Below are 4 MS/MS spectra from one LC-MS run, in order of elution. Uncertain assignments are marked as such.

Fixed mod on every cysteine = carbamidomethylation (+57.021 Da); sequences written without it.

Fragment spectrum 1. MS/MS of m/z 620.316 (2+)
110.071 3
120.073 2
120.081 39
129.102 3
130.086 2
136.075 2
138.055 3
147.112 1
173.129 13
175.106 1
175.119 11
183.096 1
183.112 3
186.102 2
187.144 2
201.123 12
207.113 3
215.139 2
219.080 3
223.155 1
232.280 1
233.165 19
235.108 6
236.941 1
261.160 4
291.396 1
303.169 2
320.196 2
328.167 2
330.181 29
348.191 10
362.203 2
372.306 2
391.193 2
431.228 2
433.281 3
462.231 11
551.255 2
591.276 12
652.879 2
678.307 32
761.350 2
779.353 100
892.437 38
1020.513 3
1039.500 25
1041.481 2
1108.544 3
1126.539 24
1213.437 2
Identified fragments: y1 +R = 175.119 | y3 +SE = 391.193 | y4 +A = 462.231 | y5 +E = 591.276 | y6 +S = 678.307 | y7 +T = 779.353 | y8 +I = 892.437 | y9 +F = 1039.500 | y10 +S = 1126.539 | b2 +IS = 201.123 | b3 +F = 348.191 | y7-H2O = 761.350 | b2-H2O = 183.112 | b3-H2O = 330.181 | a2 = 173.129 | a3 = 320.196 | int. IT-CO = 187.144 | int. SF-CO = 207.113 | int. IT = 215.139 | int. FI-CO = 233.165 | int. SF = 235.108 | int. FI = 261.160 | immonium F = 120.081
Ranking:
1) ISFITSEASER (confidence 0.99)
Modified residues: none | Neutral mass: 1238.617 Da

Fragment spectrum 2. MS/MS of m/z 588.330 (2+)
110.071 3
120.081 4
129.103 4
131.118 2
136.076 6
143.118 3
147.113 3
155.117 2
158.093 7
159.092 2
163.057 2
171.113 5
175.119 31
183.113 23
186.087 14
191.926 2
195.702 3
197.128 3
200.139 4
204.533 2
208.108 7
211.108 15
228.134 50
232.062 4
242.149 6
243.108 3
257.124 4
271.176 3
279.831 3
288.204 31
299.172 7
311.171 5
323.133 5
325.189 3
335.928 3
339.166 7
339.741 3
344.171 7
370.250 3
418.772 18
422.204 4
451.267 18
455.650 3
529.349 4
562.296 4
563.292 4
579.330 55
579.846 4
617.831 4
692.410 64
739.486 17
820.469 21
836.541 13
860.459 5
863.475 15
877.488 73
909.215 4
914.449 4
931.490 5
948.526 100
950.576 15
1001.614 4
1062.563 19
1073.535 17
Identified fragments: y1 +R = 175.119 | y2 +I = 288.204 | y3 +Y = 451.267 | y4 +Q = 579.330 | y5 +L = 692.410 | y6 +Q = 820.469 | y7 +G = 877.488 | y8 +A = 948.526 | y9 +N = 1062.563 | b2 +LN = 228.134 | b3 +A = 299.172 | y1-NH3 = 158.093 | y4-NH3 = 562.296 | y7-NH3 = 860.459 | b2-NH3 = 211.108 | b4-NH3 = 339.166 | a2 = 200.139 | a3 = 271.176 | int. NA = 186.087 | int. QL = 242.149 | int. NAG = 243.108 | int. AGQ = 257.124 | immonium Y = 136.076
Ranking:
1) LNAGQLQYIR (confidence 0.99)
Modified residues: none | Neutral mass: 1174.645 Da

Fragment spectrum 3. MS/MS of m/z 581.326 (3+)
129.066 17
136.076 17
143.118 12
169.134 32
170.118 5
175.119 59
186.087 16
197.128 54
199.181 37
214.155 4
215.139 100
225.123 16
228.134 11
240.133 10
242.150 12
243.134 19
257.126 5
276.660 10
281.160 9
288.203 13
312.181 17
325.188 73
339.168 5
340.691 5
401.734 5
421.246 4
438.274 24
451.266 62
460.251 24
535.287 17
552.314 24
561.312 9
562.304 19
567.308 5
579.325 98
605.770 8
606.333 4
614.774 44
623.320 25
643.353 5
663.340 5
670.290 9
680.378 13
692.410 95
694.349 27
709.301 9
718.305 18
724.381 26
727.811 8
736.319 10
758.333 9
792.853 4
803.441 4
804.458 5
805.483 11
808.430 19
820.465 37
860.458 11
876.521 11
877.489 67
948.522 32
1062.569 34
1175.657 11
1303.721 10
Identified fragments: y1 +R = 175.119 | y2 +I = 288.203 | y3 +Y = 451.266 | y4 +Q = 579.325 | y5 +L = 692.410 | y6 +Q = 820.465 | y7 +G = 877.489 | y8 +A = 948.522 | y9 +N = 1062.569 | y10 +L = 1175.657 | b2 +QI = 242.150 | b4 +PV = 438.274 | b5 +Q(+0.98) = 567.308 | y4-H2O = 561.312 | y4-NH3 = 562.304 | y6-NH3 = 803.441 | y7-NH3 = 860.458 | b2-NH3 = 225.123 | b4-NH3 = 421.246 | a2 = 214.155 | int. AG = 129.066 | int. PV-CO = 169.134 | int. NA = 186.087 | int. PV = 197.128 | int. Q(+0.98)L-CO = 215.139 | int. LN = 228.134 | int. Q(+0.98)L = 243.134 | int. AGQ = 257.126 | immonium Y = 136.076
Ranking:
1) QIPVQ(+0.98)LNAGQLQYIR (confidence 0.60)
2) Q(+0.98)IPVQLNAGQLQYIR (confidence 0.35)
Neutral mass: 1740.956 Da

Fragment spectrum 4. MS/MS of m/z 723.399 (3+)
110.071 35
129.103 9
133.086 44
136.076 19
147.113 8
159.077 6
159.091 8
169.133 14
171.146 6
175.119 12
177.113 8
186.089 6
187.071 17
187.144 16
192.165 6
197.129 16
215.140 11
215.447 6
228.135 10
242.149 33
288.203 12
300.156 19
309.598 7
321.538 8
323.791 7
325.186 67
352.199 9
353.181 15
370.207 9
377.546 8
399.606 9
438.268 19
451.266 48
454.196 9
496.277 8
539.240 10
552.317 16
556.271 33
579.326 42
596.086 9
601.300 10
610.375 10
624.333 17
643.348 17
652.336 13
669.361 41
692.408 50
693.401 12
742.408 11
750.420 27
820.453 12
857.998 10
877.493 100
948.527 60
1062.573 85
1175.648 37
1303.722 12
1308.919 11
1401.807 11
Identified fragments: y1 +R = 175.119 | y2 +I = 288.203 | y3 +Y = 451.266 | y4 +Q = 579.326 | y5 +L = 692.408 | y7 +GQ = 877.493 | y8 +A = 948.527 | y9 +N = 1062.573 | y10 +L = 1175.648 | y11 +Q = 1303.722 | y13++ +PV = 750.420 | b2 +GE = 187.071 | b3 +I = 300.156 | b5 +QQ = 556.271 | b6 +I = 669.361 | b5-NH3 = 539.240 | b6-NH3 = 652.336 | a2 = 159.077 | int. PV-CO = 169.133 | int. NA = 186.089 | int. PV = 197.129 | int. VQ = 228.135 | int. IQ = 242.149 | int. PVQ = 325.186 | int. IQQ = 370.207 | int. QIPV = 438.268 | int. PVQLN = 552.317 | immonium Y = 136.076
Ranking:
1) GEIQQIPVQLNAGQLQYIR (confidence 0.99)
Modified residues: none | Neutral mass: 2167.175 Da

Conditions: The sample is from Homo sapiens. Fragmentation: HCD.